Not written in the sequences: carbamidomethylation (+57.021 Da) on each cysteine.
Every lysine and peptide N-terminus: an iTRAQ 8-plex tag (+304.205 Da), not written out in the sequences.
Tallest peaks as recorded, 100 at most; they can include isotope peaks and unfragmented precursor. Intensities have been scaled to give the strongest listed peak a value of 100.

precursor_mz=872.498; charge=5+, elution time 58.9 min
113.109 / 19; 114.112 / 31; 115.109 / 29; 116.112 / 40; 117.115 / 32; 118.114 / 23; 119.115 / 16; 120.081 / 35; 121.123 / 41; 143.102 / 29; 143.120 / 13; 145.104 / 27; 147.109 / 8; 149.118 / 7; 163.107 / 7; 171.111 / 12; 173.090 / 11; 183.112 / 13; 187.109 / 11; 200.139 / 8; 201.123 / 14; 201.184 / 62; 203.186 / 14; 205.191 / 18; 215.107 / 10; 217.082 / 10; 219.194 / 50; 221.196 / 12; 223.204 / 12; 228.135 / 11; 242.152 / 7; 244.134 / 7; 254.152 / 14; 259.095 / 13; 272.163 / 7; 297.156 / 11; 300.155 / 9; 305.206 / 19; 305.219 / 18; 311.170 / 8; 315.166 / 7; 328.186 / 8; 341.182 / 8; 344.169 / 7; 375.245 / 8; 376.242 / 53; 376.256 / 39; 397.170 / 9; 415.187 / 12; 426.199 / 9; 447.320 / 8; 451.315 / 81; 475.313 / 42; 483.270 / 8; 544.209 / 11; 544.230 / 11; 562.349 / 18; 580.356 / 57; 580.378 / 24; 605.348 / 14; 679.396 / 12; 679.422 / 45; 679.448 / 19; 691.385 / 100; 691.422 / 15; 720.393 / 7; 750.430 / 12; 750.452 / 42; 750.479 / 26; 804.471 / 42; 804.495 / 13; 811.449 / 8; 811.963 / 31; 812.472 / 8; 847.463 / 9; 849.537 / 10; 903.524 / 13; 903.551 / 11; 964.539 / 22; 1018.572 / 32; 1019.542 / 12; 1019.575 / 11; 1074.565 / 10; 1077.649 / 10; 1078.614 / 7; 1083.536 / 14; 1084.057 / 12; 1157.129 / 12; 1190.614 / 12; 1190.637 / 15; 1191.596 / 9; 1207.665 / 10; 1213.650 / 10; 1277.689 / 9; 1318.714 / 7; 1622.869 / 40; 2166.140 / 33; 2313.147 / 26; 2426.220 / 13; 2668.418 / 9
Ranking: {"AVTDIVDGDKPTSEEFLQNLSAVTAALDVAVEK": 0.99}
Calculated mass: 4357.3673 Da | Order not shown by the fragments: T3-D4, G8-D9, P11-E15, L20-A26, L27-D28
Matched peaks: [(691.385, "b4"), (451.315, "y1"), (580.356, "y2"), (679.422, "y3"), (475.313, "b2"), (804.471, "b5"), (116.112, "reporter ion"), (376.256, "b1"), (2166.140, "b15"), (1018.572, "b7"), (117.115, "reporter ion"), (811.963, "b10(2+)"), (114.112, "reporter ion"), (115.109, "reporter ion"), (750.479, "y4"), (118.114, "reporter ion"), (113.109, "reporter ion"), (562.349, "y2-H2O"), (119.115, "reporter ion"), (254.152, "int. LSA-H2O"), (1157.129, "b16(2+)"), (1190.614, "b9"), (297.156, "int. NLS-H2O"), (1019.575, "b7 M+1"), (903.551, "b6"), (1213.650, "b17(2+)"), (1077.649, "y7"), (1074.565, "b15-H2O(2+)"), (849.537, "y5"), (2668.418, "b19"), (1277.689, "b18(2+)"), (300.155, "int. ALD"), (447.320, "a2"), (328.186, "int. DIV"), (272.163, "int. LSA"), (315.166, "int. NLS")]

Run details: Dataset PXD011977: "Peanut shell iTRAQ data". The sample derives from Arachis hypogaea. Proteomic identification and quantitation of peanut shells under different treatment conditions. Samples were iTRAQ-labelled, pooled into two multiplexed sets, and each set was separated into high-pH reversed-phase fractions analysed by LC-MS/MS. The sample: run type: fraction series; material: shell; extract: high-pH reversed-phase peptide fraction; itraq channels: mixed treatment conditions. Peptides were generated by digestion with trypsin. Mass spectrometer: TripleTOF 5600.